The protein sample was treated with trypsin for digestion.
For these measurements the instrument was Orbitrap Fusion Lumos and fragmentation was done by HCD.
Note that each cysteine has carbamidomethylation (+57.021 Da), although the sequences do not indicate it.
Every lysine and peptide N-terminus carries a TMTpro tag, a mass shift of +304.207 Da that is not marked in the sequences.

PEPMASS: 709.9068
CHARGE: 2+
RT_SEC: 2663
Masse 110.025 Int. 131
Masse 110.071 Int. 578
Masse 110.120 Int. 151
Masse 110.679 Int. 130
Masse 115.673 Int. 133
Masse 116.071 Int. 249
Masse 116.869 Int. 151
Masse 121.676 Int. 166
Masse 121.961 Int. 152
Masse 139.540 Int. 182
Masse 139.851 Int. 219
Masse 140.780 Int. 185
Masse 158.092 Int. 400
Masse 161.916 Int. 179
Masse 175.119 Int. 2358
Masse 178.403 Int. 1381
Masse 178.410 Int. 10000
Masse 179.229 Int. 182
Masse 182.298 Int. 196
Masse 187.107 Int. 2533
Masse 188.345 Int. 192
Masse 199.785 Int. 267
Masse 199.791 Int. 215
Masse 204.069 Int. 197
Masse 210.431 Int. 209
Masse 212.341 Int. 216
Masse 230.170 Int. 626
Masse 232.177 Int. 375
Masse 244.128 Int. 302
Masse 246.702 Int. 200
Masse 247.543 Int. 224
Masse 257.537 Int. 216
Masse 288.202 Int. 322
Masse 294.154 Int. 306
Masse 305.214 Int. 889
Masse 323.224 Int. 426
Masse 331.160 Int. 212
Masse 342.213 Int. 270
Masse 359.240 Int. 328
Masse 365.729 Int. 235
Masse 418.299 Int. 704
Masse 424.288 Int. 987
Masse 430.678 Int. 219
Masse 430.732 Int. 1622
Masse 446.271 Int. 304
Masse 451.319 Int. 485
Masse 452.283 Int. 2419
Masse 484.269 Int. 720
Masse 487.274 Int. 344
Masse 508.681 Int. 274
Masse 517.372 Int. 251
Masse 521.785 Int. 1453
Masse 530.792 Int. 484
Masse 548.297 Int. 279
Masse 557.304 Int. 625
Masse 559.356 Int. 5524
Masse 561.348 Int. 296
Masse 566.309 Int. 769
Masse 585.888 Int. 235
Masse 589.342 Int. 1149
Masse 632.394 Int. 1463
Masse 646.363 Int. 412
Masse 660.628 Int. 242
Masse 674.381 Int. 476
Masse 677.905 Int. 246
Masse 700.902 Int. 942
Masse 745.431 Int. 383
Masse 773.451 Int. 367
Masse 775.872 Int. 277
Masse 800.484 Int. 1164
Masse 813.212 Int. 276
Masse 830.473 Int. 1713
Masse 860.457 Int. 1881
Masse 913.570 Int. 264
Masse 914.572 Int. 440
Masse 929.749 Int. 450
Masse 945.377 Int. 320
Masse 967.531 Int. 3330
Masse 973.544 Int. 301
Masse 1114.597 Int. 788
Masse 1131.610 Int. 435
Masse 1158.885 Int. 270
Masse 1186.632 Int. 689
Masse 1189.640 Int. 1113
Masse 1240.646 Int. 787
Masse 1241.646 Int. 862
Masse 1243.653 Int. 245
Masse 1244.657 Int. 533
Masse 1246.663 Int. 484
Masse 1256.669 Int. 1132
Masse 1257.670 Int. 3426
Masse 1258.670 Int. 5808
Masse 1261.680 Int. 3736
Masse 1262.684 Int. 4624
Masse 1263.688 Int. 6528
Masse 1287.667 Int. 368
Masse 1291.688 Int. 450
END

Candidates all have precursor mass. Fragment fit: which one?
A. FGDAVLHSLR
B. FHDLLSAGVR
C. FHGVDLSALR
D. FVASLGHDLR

Answer: C

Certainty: 99%
Matched peaks: 110.07 = imm H, 158.09 = y1-17, 175.12 = y1, 288.20 = y2, 294.15 = int. HGV, 305.21 = whole tag, 342.21 = y3-17, 359.24 = y3, 424.29 = a1, 430.73 = b5^2, 446.27 = y4, 452.28 = b1, 484.27 = y9^2, 487.27 = b6^2, 521.79 = b7-18^2, 530.79 = b7^2, 557.30 = b8-18^2, 559.36 = y5, 561.35 = a2, 566.31 = b8^2, 589.34 = b2, 646.36 = b3, 674.38 = y6, 700.90 = p-18^2, 745.43 = b4, 773.45 = y7, 830.47 = y8, 860.46 = b5, 967.53 = y9, 973.54 = b6, 1131.61 = b8